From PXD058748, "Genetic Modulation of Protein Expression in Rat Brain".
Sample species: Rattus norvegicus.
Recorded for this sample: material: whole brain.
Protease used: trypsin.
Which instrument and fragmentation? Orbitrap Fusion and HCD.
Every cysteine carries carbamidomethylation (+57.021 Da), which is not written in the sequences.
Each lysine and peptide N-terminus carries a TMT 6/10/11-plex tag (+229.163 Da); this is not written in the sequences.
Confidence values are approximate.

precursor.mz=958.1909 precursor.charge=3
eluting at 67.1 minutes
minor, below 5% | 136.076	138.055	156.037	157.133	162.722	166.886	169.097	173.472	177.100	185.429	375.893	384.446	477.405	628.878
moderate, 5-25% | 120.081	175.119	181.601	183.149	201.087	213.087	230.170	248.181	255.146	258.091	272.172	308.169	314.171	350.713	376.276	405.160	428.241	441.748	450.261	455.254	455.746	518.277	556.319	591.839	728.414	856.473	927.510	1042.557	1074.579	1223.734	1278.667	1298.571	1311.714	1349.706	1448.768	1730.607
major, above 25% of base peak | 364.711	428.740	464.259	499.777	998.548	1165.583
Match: SGSGPIQAALAELVALPCFFTLQPR
P(correct): 99%
Explained intensity: 32% | Bond coverage: 12 of 24 | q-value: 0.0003 | Species: Rattus norvegicus | Residues whose order the peaks leave open: S1-G4, P5-I6, L10-E12, P17-Q23
Identified fragments: 120.081 = F immonium, 175.119 = y1, 230.170 = whole tag, 255.146 = y2-NH3, 272.172 = y2, 314.171 = LAE internal, 405.160 = PCF internal, 518.277 = b4, 728.414 = b6, 856.473 = b7, 927.510 = b8, 998.548 = b9, 1165.583 = y9, 1278.667 = y10, 1311.714 = b12, 1349.706 = y11, 1448.768 = y12